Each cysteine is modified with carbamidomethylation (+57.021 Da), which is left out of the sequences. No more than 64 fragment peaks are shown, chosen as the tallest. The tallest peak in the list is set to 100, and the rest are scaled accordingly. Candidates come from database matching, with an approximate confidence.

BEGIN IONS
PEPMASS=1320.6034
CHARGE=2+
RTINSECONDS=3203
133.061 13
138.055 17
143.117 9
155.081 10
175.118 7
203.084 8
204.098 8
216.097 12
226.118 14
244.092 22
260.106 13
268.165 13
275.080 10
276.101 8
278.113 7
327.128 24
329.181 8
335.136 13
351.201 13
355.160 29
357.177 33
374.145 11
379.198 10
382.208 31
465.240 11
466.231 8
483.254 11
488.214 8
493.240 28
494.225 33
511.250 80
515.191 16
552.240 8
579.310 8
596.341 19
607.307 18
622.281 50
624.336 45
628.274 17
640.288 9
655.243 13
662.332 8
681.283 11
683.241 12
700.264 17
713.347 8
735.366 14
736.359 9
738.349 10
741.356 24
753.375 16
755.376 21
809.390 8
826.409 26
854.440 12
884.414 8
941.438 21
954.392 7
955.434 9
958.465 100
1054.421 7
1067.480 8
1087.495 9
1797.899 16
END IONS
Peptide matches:
#1 VCNPDNPQECLLLEPGLNEIMAN, highly likely, 90%
PTMs: only the fixed ones | Calculated monoisotopic mass: 2639.2030 Da | Precursor mass error: -4.1 ppm | Bond coverage: 9 of 22 | Species: Homo sapiens | Specificity: one end was not made by the enzyme | Order taken from the database: V1-C2, P4-N6, P7-E9, C10-L13, P15-I20
Peak labels:
y1 +N: 133.061
y2 +A: 204.098
y3 +M: 335.136
y9: 958.465
y10 +E: 1087.495
b2 +VC: 260.106
b3 +N: 374.145
b6 +PDN: 700.264
b9 +PQE: 1054.421
y9-NH3: 941.438
b6-NH3: 683.241
PGL internal: 268.165
NPD internal: 327.128
PQE internal: 355.160
LNE internal: 357.177
PGLN internal: 382.208
NEIM internal: 488.214
PGLNE internal: 511.250
PQEC internal: 515.191
PDNPQ internal: 552.240
PGLNEI internal: 624.336
PQECL internal: 628.274
PDNPQE internal: 681.283
PQECLL internal: 741.356

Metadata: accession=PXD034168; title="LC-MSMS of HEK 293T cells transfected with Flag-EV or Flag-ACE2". The sample material stems from Homo sapiens. Affinity purification–mass spectrometry to identify proteins interacting with the SARS-CoV-2 entry receptor ACE2. HEK293T cells were transfected with Flag-tagged ACE2 or Flag empty vector, lysates were immunoprecipitated with anti-FLAG beads, and the whole gel lane was analysed in two replicates per condition. Sample conditions: strain: HEK293T; material: cell lysate; genotype: Flag-ACE2 overexpression; treatment: bait: Flag-ACE2; extract: anti-FLAG M2 immunoprecipitation, whole gel lane. Enzymatic digestion was performed using trypsin. Note that the data were acquired on Q Exactive HF with HCD fragmentation.